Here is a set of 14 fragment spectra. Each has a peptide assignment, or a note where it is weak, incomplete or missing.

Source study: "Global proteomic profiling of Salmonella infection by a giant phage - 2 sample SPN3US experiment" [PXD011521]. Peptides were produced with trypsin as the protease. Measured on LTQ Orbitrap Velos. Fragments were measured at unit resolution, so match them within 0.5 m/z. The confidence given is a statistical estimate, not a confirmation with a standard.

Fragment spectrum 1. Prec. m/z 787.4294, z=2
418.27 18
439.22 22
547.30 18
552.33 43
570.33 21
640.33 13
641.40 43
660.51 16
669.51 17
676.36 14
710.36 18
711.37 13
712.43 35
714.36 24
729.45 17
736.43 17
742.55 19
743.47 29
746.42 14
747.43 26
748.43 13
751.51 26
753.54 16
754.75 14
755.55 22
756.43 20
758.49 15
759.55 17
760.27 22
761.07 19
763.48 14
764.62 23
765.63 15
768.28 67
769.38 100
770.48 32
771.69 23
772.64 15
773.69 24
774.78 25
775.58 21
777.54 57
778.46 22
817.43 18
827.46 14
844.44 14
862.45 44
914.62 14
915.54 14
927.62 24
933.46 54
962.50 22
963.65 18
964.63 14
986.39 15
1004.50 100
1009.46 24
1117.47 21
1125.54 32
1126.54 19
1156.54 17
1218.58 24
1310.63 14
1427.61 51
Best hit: [+42.0106]-VTITIAADSIETAVK, 85%; alternatively other, 15%
Modified residues: acetylation on the N-terminus
Monoisotopic mass: 1572.8611 Da
Mass error: -10.7 ppm
Neutral mass: 1572.844 Da
Ions assigned: y4 at 418.27 | y5 at 547.30 | y6 at 660.51 | y7 at 747.43 | y8 at 862.45 | y9 at 933.46 | y10 at 1004.50 | y11 at 1117.47 | y12 at 1218.58 | b5 at 570.33 | b6 at 641.40 | b7 at 712.43 | b8 at 827.46 | b9 at 914.62 | b11 at 1156.54 | b14 at 1427.61 | y8-H2O at 844.44 | b4-H2O at 439.22 | b5-H2O at 552.33 | b10-H2O at 1009.46 | b13-H2O at 1310.63 | y7 13C at 748.43

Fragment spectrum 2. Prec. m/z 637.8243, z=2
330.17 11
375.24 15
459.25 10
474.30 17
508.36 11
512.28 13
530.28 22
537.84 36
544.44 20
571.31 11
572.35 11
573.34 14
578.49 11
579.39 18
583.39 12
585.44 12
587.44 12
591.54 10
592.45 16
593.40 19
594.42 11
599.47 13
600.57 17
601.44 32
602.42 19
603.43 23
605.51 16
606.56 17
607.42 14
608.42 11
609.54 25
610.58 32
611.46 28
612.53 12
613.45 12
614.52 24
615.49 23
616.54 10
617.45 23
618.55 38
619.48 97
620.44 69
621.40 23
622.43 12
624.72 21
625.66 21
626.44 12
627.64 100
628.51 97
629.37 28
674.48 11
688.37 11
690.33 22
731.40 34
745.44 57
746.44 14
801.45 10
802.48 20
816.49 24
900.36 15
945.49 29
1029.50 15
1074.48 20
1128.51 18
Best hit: SLEEAGAE[+14.0157]VEVK, 85%; alternatively other, 15%
Modified residues: methylation on E8
Monoisotopic mass: 1273.6402 Da
Mass error: -4.8 ppm
Neutral mass: 1273.634 Da
Ions assigned: y3 at 375.24 | y4 at 474.30 | y5 at 617.45 | y6 at 688.37 | y7 at 745.44 | y8 at 816.49 | y9 at 945.49 | y10 at 1074.48 | y10++ at 537.84 | b3 at 330.17 | b4 at 459.25 | b5 at 530.28 | b6 at 587.44 | b8 at 801.45 | b9 at 900.36 | b10 at 1029.50 | b11 at 1128.51 | b5-H2O at 512.28 | y7 13C at 746.44

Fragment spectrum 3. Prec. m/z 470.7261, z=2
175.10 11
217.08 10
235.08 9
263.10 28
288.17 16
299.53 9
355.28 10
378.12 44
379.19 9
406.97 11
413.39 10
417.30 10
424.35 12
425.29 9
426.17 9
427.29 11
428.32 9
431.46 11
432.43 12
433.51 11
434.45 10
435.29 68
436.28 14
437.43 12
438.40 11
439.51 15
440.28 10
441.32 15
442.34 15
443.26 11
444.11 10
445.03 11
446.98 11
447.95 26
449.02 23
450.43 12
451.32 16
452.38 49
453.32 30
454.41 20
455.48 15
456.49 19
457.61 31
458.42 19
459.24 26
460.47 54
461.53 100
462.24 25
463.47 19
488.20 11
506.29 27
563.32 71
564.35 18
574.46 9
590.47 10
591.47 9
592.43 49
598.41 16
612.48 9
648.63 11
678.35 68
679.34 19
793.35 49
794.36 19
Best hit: FN[+0.9840]DGAFLR, 99%
Modified residues: deamidation on N2
Monoisotopic mass: 939.4450 Da
Mass error: -7.8 ppm
Neutral mass: 939.438 Da
Ions assigned: y1 at 175.10 | y2 at 288.17 | y3 at 435.29 | y4 at 506.29 | y5 at 563.32 | y6 at 678.35 | y7 at 793.35 | b2 at 263.10 | b3 at 378.12 | b5-H2O at 488.20 | a2 at 235.08 | prec-H2O++ at 461.53 | b3 13C at 379.19 | y3 13C at 436.28 | y5 13C at 564.35 | y6 13C at 679.34 | y7 13C at 794.36

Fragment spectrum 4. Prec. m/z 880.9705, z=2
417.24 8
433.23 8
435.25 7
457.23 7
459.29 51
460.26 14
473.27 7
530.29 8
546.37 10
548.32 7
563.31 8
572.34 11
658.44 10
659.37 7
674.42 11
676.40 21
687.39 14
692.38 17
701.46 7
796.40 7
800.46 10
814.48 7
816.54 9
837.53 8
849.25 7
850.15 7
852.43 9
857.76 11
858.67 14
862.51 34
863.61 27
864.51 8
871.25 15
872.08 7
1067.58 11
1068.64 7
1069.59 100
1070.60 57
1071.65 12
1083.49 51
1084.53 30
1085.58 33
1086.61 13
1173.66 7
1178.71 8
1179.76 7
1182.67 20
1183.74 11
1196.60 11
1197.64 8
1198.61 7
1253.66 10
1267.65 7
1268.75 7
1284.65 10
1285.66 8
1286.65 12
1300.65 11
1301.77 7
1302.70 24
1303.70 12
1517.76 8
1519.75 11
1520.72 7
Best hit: LQSYALP[+15.9949]TALDIPTNK, 70%; alternatively other, 30%
Neutral mass: 1759.926 Da
Ions assigned: y4 at 459.29 | y5 at 572.34 | y6 at 687.39 | y7 at 800.46 | y10 at 1085.58 | y14 at 1519.75 | b5 at 563.31 | b6 at 676.40 | b12 at 1302.70 | y10-H2O at 1067.58 | b5-NH3 at 546.37 | b6-H2O at 658.44 | b12-H2O at 1284.65 | a8 at 862.51 | y4 13C at 460.26 | y10 13C at 1086.61 | b12 13C at 1303.70 | y14 13C at 1520.72

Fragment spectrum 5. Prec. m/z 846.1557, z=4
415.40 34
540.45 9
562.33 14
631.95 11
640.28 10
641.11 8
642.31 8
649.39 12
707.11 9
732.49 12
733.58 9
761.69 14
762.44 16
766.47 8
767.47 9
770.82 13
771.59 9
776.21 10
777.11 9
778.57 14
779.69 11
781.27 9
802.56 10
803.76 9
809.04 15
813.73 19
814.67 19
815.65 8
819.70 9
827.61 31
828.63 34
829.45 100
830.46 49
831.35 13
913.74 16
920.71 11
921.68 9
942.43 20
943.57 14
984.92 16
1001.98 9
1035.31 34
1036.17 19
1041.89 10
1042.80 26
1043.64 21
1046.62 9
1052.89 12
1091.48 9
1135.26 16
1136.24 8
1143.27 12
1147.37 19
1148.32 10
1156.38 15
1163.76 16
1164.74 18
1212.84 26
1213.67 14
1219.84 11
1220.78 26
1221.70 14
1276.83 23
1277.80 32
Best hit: AHPDVELYTASIDQGLNEH[+15.9949]GYIIPGLGDAGDK, 20%; alternatively AHP[+15.9949]DVELYTASIDQGLNEHGYIIPGLGDAGDK, 15%; alternatively AH[+15.9949]PDVELYTASIDQGLNEHGYIIPGLGDAGDK, 15%; alternatively other, 50%
Neutral mass: 3380.594 Da
Ions assigned (best match): y6 at 562.33 | y8 at 732.49 | y9 at 829.45 | y9++ at 415.40 | y10 at 942.43 | y22++ at 1143.27 | b7 at 762.44 | b13++ at 707.11 | y16-H2O++ at 827.61 | b6 or b12++ at 649.39 | y9 13C at 830.46 | y10 13C at 943.57

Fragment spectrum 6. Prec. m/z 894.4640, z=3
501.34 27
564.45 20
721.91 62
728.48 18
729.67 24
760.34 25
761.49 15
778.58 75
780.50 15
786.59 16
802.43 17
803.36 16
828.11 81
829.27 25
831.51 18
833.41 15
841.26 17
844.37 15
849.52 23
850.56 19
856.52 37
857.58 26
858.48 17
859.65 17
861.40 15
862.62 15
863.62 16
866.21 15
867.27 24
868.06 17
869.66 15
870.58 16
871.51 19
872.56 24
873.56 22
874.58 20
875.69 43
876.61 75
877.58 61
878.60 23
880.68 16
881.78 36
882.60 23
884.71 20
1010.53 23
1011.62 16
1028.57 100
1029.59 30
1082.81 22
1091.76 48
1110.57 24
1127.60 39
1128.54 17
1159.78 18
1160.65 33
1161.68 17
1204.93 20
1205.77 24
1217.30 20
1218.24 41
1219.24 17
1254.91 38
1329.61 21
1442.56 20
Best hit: unknown
Neutral mass: 2680.370 Da

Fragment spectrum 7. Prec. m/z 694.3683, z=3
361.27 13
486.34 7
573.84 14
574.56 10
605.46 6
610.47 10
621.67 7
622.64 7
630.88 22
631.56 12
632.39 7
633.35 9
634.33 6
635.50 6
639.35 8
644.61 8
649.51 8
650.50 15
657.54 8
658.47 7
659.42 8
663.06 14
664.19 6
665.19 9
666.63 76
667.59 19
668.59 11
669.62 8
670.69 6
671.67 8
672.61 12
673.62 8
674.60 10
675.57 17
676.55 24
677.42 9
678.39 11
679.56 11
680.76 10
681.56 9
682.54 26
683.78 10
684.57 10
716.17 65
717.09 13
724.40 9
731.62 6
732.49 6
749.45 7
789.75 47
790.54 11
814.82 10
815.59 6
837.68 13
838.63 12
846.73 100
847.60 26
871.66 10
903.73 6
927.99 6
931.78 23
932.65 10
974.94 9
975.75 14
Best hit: MSGINFVAN[+0.9840]PLVNIHLQGR, 55%; alternatively MSGINFVANPLVNIHLQ[+0.9840]GR, 15%; alternatively MSGINFVANPLVNIHLQGR picked at isotope +1, 15%
Neutral mass: 2080.083 Da
Ions assigned (best match): y5 at 610.47 | y11++ at 631.56 | y12++ at 666.63 | y13++ at 716.17 | y14++ at 789.75 | y15++ at 846.73 | y16++ at 903.73 | y18++ at 975.75 | b7 at 749.45 | b5-NH3 at 486.34

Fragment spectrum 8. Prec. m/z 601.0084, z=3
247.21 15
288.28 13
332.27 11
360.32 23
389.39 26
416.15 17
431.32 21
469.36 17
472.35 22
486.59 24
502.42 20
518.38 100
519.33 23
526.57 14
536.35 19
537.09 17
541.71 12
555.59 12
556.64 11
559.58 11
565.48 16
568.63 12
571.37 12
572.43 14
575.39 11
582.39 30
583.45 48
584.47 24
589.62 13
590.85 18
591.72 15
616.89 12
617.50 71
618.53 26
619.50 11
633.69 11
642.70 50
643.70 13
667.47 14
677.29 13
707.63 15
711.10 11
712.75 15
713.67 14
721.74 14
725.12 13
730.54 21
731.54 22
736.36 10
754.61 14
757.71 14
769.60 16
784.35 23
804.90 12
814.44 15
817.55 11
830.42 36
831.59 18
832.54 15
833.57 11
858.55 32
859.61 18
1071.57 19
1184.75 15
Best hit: [+42.0106]-FGLAATQVLQLVETLR, 90%
Modified residues: acetylation on the N-terminus
Monoisotopic mass: 1800.0145 Da
Mass error: -6.2 ppm
Neutral mass: 1800.003 Da
Ions assigned: y2 at 288.28 | y3 at 389.39 | y4 at 518.38 | y5 at 617.50 | y6 at 730.54 | y7 at 858.55 | y8++ at 486.59 | y13++ at 721.74 | b2 at 247.21 | b3 at 360.32 | b4 at 431.32 | b5 at 502.42 | b7 at 731.54 | b8 at 830.42 | b9++ at 472.35 | b11 at 1184.75 | b12++ at 642.70 | b14++ at 757.71 | a3 at 332.27 | a6 at 575.39 | y4 13C at 519.33 | y5 13C at 618.53 | b8 13C at 831.59 | y7 13C at 859.61

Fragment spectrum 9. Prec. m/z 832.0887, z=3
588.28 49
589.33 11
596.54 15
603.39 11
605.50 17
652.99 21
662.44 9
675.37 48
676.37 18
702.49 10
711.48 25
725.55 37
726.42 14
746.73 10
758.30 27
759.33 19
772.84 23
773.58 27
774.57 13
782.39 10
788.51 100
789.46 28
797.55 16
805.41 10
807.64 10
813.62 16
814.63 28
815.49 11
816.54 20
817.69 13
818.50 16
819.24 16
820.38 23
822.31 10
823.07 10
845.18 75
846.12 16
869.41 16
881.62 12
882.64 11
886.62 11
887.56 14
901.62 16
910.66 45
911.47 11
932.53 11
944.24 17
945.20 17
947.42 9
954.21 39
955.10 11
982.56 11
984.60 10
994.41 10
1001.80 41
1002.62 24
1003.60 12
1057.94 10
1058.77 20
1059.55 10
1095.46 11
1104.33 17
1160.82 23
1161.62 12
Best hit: [+42.0106]-ANYSNPPAHGASIVATILSNDALR, 35%; alternatively other, 65%
Neutral mass: 2493.244 Da
Ions assigned: y5 at 588.28 | y6 at 675.37 | y7 at 788.51 | y8 at 901.62 | b9 at 994.41 | b12++ at 605.50 | b14++ at 711.48 | b16++ at 797.55 | b18++ at 910.66 | b19++ at 954.21 | b23++ at 1160.82 | b17-H2O++ at 845.18 | y5 13C at 589.33 | y6 13C at 676.37 | y7 13C at 789.46

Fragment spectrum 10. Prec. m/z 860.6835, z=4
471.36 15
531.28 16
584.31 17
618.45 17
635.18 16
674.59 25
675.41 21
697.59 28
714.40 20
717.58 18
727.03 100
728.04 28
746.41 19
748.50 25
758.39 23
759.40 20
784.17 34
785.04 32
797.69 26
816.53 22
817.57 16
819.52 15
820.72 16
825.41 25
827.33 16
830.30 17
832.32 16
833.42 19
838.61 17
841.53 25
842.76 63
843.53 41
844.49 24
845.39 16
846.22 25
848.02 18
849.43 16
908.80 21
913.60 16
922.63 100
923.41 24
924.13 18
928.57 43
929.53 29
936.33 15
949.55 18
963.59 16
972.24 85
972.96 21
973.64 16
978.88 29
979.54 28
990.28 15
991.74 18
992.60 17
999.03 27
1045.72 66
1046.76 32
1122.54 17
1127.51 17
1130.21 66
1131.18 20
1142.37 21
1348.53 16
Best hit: TSVSEPLFPNYLFVEFDPEVIHTTTINATR picked at isotope +2, 90%
Modified residues: none
Monoisotopic mass: 3436.7191 Da
Neutral mass: 3438.705 Da (M+2 peak)
Ions assigned: y10 at 1127.51 | y13++ at 727.03 | y16++ at 922.63 | y17++ at 972.24 | y18++ at 1045.72 | y18+++ at 697.59 | b7 at 714.40 | b12 at 1348.53 | b16++ at 936.33 | y7-H2O at 758.39

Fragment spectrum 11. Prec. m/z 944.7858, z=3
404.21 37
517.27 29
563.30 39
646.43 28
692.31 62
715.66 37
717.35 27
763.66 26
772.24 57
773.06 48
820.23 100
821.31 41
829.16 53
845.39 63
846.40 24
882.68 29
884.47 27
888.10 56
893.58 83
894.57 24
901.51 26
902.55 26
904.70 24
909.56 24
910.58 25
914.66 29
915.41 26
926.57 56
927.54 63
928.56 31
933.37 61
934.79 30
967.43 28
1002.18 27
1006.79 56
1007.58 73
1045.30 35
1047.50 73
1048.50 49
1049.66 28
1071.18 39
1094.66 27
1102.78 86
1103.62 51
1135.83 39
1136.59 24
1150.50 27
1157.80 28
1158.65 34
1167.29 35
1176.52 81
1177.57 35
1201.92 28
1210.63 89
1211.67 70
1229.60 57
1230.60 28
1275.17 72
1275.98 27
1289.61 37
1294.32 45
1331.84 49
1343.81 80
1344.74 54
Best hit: AVIESEN[+0.9840]SAERDQLLENLQEGMEVK, 55%; alternatively AVIESENSAERDQ[+0.9840]LLENLQEGMEVK, 35%; alternatively other, 10%
Neutral mass: 2831.336 Da
Ions assigned (best match): y5 at 563.30 | y6 at 692.31 | y7 at 820.23 | y8 at 933.37 | y9 at 1047.50 | y10 at 1176.52 | y11 at 1289.61 | y15++ at 901.51 | y18++ at 1045.30 | y19++ at 1102.78 | y20++ at 1167.29 | y21++ at 1210.63 | y22++ at 1275.17 | y23++ at 1331.84 | y23+++ at 888.10 | b13++ at 715.66 | b14++ at 772.24 | b15++ at 829.16 | b16++ at 893.58 | b19++ at 1071.18 | b20++ at 1135.83 | b22++ at 1229.60 | b23++ at 1294.32 | b24++ at 1343.81 | b16-H2O++ or b9-H2O at 884.47 | y7 13C at 821.31 | y9 13C at 1048.50 | y10 13C at 1177.57

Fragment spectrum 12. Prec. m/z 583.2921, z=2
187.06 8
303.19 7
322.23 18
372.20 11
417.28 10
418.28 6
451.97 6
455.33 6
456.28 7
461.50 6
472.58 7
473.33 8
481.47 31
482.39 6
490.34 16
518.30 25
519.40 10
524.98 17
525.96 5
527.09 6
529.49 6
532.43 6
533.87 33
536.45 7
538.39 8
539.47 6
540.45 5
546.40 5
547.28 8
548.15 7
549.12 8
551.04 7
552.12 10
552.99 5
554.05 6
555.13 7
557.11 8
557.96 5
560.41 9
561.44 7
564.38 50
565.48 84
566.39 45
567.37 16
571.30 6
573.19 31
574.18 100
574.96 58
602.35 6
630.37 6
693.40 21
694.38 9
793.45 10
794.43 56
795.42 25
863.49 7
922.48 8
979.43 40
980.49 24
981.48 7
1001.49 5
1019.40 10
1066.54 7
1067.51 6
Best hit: VSGQTQ[+0.9840]FNGVK, 60%; alternatively VSGQTQFN[+0.9840]GVK, 40%
Neutral mass: 1164.570 Da
Ions assigned (best match): y3 at 303.19 | y4 at 417.28 | y5 at 564.38 | y6 at 693.40 | y7 at 794.43 | y8 at 922.48 | y9 at 979.43 | y9++ at 490.34 | y10 at 1066.54 | y10++ at 533.87 | b2 at 187.06 | b4 at 372.20 | b5 at 473.33 | b6 at 602.35 | b8 at 863.49 | b10 at 1019.40 | y5-H2O at 546.40 | y5-NH3 at 547.28 | y10-H2O++ at 524.98 | b5-H2O at 455.33 | b5-NH3 at 456.28 | b10-H2O at 1001.49 | prec-H2O++ at 574.18 | y6 13C at 694.38 | y7 13C at 795.42 | y9 13C at 980.49

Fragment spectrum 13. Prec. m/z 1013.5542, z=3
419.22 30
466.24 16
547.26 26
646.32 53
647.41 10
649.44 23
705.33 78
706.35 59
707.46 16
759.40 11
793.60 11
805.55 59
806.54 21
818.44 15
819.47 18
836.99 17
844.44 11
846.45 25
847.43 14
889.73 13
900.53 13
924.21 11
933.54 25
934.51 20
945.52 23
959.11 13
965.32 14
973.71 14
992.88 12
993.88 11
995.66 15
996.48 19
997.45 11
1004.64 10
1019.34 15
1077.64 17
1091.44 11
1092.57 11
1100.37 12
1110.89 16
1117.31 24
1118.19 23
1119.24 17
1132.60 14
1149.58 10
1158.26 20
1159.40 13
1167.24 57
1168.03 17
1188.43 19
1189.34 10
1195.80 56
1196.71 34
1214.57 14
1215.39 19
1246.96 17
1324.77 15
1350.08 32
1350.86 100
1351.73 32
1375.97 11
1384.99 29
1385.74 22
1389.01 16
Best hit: [+26.0157]-TLVPVLGVPVQSAALSGVDSLYSIVQM[+15.9949]PR, 30%; alternatively [+26.0157]-TLVPVLGVPVQSAALSGVDSLYSIVQMP[+15.9949]R, 10%; alternatively other, 60%
Neutral mass: 3037.641 Da
Ions assigned (best match): y3 at 419.22 | y4 at 547.26 | y5 at 646.32 | y6 at 759.40 | y7 at 846.45 | y11 at 1324.77 | y22++ at 1167.24 | y23++ at 1195.80 | y26++ at 1350.08 | b6 at 649.44 | b8 at 805.55 | b20++ at 959.11 | b25++ at 1246.96 | y5 13C at 647.41 | b8 13C at 806.54 | y7 13C at 847.43

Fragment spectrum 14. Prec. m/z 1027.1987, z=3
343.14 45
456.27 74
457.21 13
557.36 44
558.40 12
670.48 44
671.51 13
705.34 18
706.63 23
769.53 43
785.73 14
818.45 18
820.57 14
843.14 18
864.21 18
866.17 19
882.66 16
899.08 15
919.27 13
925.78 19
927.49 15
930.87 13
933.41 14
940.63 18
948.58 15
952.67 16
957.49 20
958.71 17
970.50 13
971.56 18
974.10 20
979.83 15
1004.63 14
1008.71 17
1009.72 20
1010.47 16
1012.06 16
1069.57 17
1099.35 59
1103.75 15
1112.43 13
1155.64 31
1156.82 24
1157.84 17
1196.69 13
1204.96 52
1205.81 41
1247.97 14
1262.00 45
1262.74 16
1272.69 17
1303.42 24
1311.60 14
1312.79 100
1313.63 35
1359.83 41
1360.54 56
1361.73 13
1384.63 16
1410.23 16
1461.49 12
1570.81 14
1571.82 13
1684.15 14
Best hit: LEPELVC[+57.0215]EADDLDALLDVDALVITLPAR picked at isotope +1, 90%
Modified residues: carbamidomethylation on C7
Monoisotopic mass: 3077.5842 Da
Neutral mass: 3078.574 Da (M+1 peak)
Ions assigned: y3 at 343.14 | y4 at 456.27 | y5 at 557.36 | y6 at 670.48 | y7 at 769.53 | y8 at 882.66 | b8 at 970.50 | b12 at 1384.63 | b14 at 1570.81 | b14++ at 785.73 | b16++ at 899.08 | b20++ at 1099.35 | b21++ at 1155.64 | b22++ at 1204.96 | b23++ at 1262.00 | b24-H2O++ at 1303.42 | b25-H2O++ at 1359.83 | y4 13C at 457.21 | y5 13C at 558.40 | y6 13C at 671.51 | b14 13C at 1571.82